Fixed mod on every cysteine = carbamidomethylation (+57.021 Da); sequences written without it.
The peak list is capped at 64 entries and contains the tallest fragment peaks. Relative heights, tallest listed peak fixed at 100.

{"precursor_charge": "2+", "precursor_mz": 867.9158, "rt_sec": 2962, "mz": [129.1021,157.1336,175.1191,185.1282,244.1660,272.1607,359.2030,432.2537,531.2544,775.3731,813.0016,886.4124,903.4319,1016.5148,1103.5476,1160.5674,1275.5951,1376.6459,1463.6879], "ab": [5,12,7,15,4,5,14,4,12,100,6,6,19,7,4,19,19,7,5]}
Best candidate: LASSTDGSLQPFGDSPR
Estimated probability: 99%
Modified residues: none | Chemical formula: C73H115N21O28 | Theoretical neutral mass: 1733.8220 Da | Precursor mass error: -2.9 ppm | Explained intensity: 90% | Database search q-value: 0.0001 | Species: Homo sapiens
Peak assignments: y1 at 175.1191 | y3 at 359.2030 | y5 at 531.2544 | y7 at 775.3731 | y8 at 903.4319 | y9 at 1016.5148 | y10 at 1103.5476 | y11 at 1160.5674 | y12 at 1275.5951 | b2 at 185.1282 | b3 at 272.1607 | y8-17 at 886.4124 | a2 at 157.1336 | a3 at 244.1660

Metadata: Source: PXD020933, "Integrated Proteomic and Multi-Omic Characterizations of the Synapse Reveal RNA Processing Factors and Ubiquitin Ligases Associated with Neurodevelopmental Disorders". Species listed for the study: Homo sapiens and Mus musculus. The sample: material: fetal cortex; time: third trimester; extract: postsynaptic density fraction. Digestion was done with trypsin. MS/MS on Q Exactive, fragmentation by HCD.